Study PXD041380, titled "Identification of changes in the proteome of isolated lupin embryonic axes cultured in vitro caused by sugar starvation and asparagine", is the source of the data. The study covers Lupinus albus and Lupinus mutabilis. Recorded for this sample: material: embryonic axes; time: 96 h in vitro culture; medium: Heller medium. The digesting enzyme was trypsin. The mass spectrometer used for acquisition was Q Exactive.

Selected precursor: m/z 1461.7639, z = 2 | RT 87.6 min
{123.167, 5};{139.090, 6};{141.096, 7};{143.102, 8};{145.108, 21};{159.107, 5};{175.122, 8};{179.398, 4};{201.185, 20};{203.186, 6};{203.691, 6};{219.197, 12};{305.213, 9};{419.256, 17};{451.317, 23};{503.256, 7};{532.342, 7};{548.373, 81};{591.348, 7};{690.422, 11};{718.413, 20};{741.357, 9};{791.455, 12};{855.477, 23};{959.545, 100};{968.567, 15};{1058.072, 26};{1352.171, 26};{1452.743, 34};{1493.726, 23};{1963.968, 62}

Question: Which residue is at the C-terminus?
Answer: Lysine [K].

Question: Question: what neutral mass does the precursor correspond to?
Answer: That works out to 2921.513 Da: (m/z − 1.00728) × 2.

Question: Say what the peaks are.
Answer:
451.317 y1 +K[+304.2054]
548.373 y2 +P
791.455 y4 +NE
959.545 y6 +PA
419.256 b1 +[+304.2054]-N
532.342 b2 +L
718.413 b3 +W
855.477 b4 +H
968.567 b5 +L
1493.726 b10
1963.968 b14
690.422 a3
1452.743 parent-18(2+)
305.213 cleaved tag

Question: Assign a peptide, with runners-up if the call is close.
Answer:
#1 [+304.2054]-NLWHLSHEGDILEDPANEPK[+304.2054], 0.99